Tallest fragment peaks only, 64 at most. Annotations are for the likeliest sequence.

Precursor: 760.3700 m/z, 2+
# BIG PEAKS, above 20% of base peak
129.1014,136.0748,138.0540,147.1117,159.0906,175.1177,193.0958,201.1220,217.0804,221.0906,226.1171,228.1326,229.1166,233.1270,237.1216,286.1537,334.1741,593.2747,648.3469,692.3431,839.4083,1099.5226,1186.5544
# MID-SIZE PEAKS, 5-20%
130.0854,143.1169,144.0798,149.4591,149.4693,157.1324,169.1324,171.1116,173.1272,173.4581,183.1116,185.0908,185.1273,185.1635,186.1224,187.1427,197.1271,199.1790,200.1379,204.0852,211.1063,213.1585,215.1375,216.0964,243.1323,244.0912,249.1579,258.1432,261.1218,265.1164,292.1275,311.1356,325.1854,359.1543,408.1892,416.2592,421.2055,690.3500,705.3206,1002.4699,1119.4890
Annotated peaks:
| m/z | ion |
|---|---|
| 147.1117 | y1 |
| 593.2747 | y5 |
| 692.3431 | y6 |
| 839.4083 | y7 |
| 1002.4699 | y8 |
| 1099.5226 | y9 |
| 1186.5544 | y10 |
| 221.0906 | b2 |
| 334.1741 | b3 |
| 421.2055 | b4 |
| 129.1014 | y1-H2O |
| 130.0854 | y1-NH3 |
| 258.1432 | y2-H2O |
| 193.0958 | a2 |
| 408.1892 | int PYF |
| 136.0748 | imm(Y) |
Leading candidate: GYISPYFVTN(deam)TEK
How sure: 90%
PTMs: deamidation on N10
Elemental formula: C71H102N14O23
Calculated monoisotopic mass: 1518.7242 Da
Precursor mass error: +0.8 ppm
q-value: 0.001
Order taken from the database: G1-Y2, T9-E12

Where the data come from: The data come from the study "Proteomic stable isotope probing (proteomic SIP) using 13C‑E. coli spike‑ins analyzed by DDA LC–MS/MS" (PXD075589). Benchmarking of proteomic stable isotope probing: peptides from E. coli grown with defined 13C enrichment (2%, 5%, 50%) were spiked into mouse fecal microbiome peptides at 10:1 or 100:1 ratios, in triplicate. The aim was to assess detection and atom% quantification of labeled peptides in a complex community background. Sample conditions: organism: mouse gut microbiome with Escherichia coli spike-in; material: feces peptides spiked with E. coli peptides; treatment: 13C-labeled E. coli peptide spike-in; dose: 50 atom% 13C. Digestion enzyme: trypsin. Acquisition: HCD on Orbitrap Fusion.